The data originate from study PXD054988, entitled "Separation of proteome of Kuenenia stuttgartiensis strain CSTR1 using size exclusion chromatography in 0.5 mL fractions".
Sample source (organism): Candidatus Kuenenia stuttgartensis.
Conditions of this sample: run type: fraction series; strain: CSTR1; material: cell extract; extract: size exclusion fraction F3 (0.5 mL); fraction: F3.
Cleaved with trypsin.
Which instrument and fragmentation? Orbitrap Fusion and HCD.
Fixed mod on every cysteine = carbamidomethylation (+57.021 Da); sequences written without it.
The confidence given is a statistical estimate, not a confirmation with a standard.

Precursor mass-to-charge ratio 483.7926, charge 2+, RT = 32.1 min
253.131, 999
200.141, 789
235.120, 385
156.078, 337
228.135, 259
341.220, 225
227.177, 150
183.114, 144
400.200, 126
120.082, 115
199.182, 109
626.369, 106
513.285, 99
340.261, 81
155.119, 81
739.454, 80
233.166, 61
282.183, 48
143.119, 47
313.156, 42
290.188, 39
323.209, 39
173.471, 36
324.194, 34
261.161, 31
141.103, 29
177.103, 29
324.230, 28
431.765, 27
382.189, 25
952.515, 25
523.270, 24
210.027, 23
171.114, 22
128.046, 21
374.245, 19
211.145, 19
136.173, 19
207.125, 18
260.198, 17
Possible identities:
* NLLILFPH - 0.99
Mods: none | Elemental formula: C48H75N11O10 | Mass error: +0.8 ppm | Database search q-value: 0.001 | Source protein: DUF116 domain-containing protein (KsCSTR_40260, Q1Q7Q0) | Organism: Kuenenia stuttgartiensis
Annotated peaks: y2 at 253.13; a2 at 200.14; y2-H2O at 235.12; y1 at 156.08; b2 at 228.14; b3 at 341.22; LL internal at 227.18; y3 at 400.20; Imm-F at 120.08; LL-CO internal at 199.18; y5 at 626.37; y4 at 513.29; LLI internal at 340.26; y6 at 739.45; LF-CO internal at 233.17; b3-H2O at 323.21; b3-NH3 at 324.19; LF internal at 261.16; y3-H2O at 382.19; ILF internal at 374.25